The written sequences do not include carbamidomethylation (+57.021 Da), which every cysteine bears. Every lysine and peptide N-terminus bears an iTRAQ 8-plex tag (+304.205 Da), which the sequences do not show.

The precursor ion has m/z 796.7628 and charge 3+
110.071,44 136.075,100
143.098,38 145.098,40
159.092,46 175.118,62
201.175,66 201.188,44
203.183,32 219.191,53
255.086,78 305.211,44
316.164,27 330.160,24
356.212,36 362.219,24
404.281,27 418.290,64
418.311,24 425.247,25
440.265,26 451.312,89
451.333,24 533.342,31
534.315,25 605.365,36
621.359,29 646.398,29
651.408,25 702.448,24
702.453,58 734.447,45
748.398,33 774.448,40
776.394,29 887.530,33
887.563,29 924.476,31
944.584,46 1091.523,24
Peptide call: GSPN[+0.9840]EFPGIGPTSALLWLAR
Certainty: low, 45%
Peak labels: 159.092 imm W, 175.118 y1, 305.211 tag ion, 1091.523 b8

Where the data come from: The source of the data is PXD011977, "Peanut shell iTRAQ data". The sample comes from Arachis hypogaea. Recorded for this sample: run type: fraction series; material: shell; extract: high-pH reversed-phase peptide fraction; itraq channels: mixed treatment conditions. Proteolysis: trypsin. Which instrument? TripleTOF 5600.